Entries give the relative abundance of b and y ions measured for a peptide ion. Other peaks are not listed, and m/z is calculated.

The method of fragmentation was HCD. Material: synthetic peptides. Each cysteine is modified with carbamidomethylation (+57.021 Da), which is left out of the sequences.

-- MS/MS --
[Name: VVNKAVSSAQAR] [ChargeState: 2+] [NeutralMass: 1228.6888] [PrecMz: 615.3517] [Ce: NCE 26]
[175.119, 4%] "y1", [199.144, 19%] "b2", [246.156, 3%] "y2", [313.187, 21%] "b3",
[374.215, 4%] "y3", [441.282, 19%] "b4", [445.252, 5%] "y4", [459.262, 18%] "y9++",
[512.319, 32%] "b5", [516.283, 100%] "y10++", [532.284, 12%] "y5", [565.817, 20%] "y11++",
[611.388, 28%] "b6", [619.316, 63%] "y6", [698.420, 5%] "b7", [718.384, 61%] "y7",
[785.452, 1%] "b8", [789.421, 77%] "y8", [856.489, 1%] "b9", [917.516, 11%] "y9",
[984.547, 1%] "b10", [1031.559, 14%] "y10"

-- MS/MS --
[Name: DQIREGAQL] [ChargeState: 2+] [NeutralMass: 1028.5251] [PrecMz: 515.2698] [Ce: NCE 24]
[132.102, 25%] "y1", [244.093, 78%] "b2", [260.160, 22%] "y2", [331.198, 3%] "y3",
[350.175, 4%] "b6++", [357.177, 9%] "b3", [385.693, 19%] "b7++", [388.219, 3%] "y4",
[449.723, 65%] "b8++", [513.278, 19%] "b4", [517.262, 6%] "y5", [642.321, 11%] "b5",
[673.363, 36%] "y6", [699.342, 15%] "b6", [770.379, 100%] "b7", [786.447, 45%] "y7",
[898.438, 61%] "b8"

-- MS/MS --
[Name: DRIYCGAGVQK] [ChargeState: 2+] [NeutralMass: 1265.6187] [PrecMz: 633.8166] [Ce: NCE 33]
[147.113, 55%] "y1", [272.135, 8%] "b2", [275.171, 36%] "y2", [374.240, 8%] "y3",
[383.171, 8%] "b6++", [385.219, 3%] "b3", [418.690, 14%] "b7++", [431.261, 15%] "y4",
[447.200, 21%] "b8++", [496.735, 3%] "b9++", [498.253, 1%] "y9++", [502.298, 3%] "y5",
[548.283, 9%] "b4", [559.320, 9%] "y6", [576.303, 58%] "y10++", [708.313, 10%] "b5",
[719.350, 10%] "y7", [765.335, 17%] "b6", [836.372, 27%] "b7", [882.414, 9%] "y8",
[893.393, 100%] "b8", [992.462, 88%] "b9", [995.498, 7%] "y9", [1120.520, 36%] "b10"

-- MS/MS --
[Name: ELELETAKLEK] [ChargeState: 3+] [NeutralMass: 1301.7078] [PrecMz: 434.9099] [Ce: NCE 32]
[147.113, 46%] "y1", [243.134, 60%] "b2", [259.171, 3%] "y4++", [276.155, 16%] "y2",
[294.689, 8%] "y5++", [345.213, 45%] "y6++", [372.177, 3%] "b3", [389.239, 44%] "y3",
[409.735, 32%] "y7++", [466.277, 43%] "y8++", [517.334, 36%] "y4", [530.798, 15%] "y9++",
[587.340, 2%] "y10++", [588.372, 47%] "y5", [689.419, 100%] "y6", [818.462, 71%] "y7",
[914.483, 4%] "b8", [931.546, 8%] "y8"

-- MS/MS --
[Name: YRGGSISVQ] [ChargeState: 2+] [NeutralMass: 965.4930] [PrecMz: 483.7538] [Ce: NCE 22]
[147.076, 73%] "y1", [246.145, 15%] "y2", [333.177, 4%] "y3", [361.185, 3%] "b7++",
[402.222, 2%] "y8++", [410.719, 3%] "b8++", [521.247, 1%] "b5", [634.331, 14%] "b6",
[721.363, 32%] "b7", [820.431, 100%] "b8"

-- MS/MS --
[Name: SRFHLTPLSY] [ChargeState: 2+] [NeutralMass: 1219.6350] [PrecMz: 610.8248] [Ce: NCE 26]
[182.081, 10%] "y1", [244.140, 2%] "b2", [269.113, 30%] "y2", [321.180, 1%] "b5++",
[371.703, 17%] "b6++", [382.197, 2%] "y3", [391.209, 2%] "b3", [420.230, 20%] "b7++",
[476.772, 51%] "b8++", [479.250, 70%] "y4", [520.288, 40%] "b9++", [528.268, 12%] "b4",
[580.298, 18%] "y5", [641.352, 30%] "b5", [693.382, 1%] "y6", [742.399, 100%] "b6",
[952.536, 22%] "b8", [977.509, 1%] "y8", [1039.568, 5%] "b9"

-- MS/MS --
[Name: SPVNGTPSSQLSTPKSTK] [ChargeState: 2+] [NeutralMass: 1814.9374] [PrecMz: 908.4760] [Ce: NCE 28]
[185.092, 5%] "b2", [284.160, 6%] "b3", [335.193, 5%] "y3", [398.203, 13%] "b4",
[455.225, 5%] "b5", [556.273, 30%] "b6", [560.340, 33%] "y5", [630.843, 6%] "y12++",
[661.388, 5%] "y6", [748.420, 11%] "y7", [766.899, 23%] "y15++", [816.434, 4%] "y16++",
[1256.612, 5%] "b13", [1260.679, 100%] "y12", [1418.749, 12%] "y14", [1532.792, 11%] "y15"

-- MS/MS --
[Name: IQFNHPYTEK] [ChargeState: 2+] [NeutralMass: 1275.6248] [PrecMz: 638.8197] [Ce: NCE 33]
[147.113, 39%] "y1", [242.150, 52%] "b2", [276.155, 8%] "y2", [377.203, 28%] "y3",
[389.218, 7%] "b3", [518.248, 15%] "y8++", [540.266, 15%] "y4", [582.278, 8%] "y9++",
[637.319, 100%] "y5", [640.320, 16%] "b5", [774.378, 18%] "y6", [888.421, 23%] "y7",
[1035.489, 54%] "y8"

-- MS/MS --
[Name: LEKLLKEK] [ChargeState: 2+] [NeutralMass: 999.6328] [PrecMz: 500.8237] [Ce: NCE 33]
[147.113, 100%] "y1", [243.134, 21%] "b2", [276.155, 27%] "y2", [371.229, 18%] "b3",
[379.760, 38%] "y6++", [404.250, 29%] "y3", [444.282, 17%] "y7++", [484.313, 36%] "b4",
[517.334, 32%] "y4", [597.397, 8%] "b5", [630.419, 42%] "y5", [758.513, 75%] "y6",
[887.556, 31%] "y7"

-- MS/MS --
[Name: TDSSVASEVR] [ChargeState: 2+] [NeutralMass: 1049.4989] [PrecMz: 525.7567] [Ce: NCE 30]
[175.119, 6%] "y1", [217.082, 58%] "b2", [274.187, 16%] "y2", [304.114, 11%] "b3",
[330.687, 2%] "y6++", [391.146, 4%] "b4", [403.230, 5%] "y3", [490.262, 30%] "y4",
[561.299, 100%] "y5", [660.367, 36%] "y6", [747.400, 31%] "y7", [834.432, 67%] "y8",
[949.458, 8%] "y9"

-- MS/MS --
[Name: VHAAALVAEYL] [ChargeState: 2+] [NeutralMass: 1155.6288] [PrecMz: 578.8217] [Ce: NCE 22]
[132.102, 7%] "y1", [295.165, 52%] "y2", [331.703, 2%] "b7++", [367.221, 12%] "b8++",
[424.208, 5%] "y3", [431.743, 40%] "b9++", [450.246, 3%] "b5", [495.245, 6%] "y4",
[513.274, 22%] "b10++", [563.330, 11%] "b6", [594.313, 2%] "y5", [662.398, 26%] "b7",
[733.436, 20%] "b8", [862.478, 100%] "b9", [1025.542, 11%] "b10"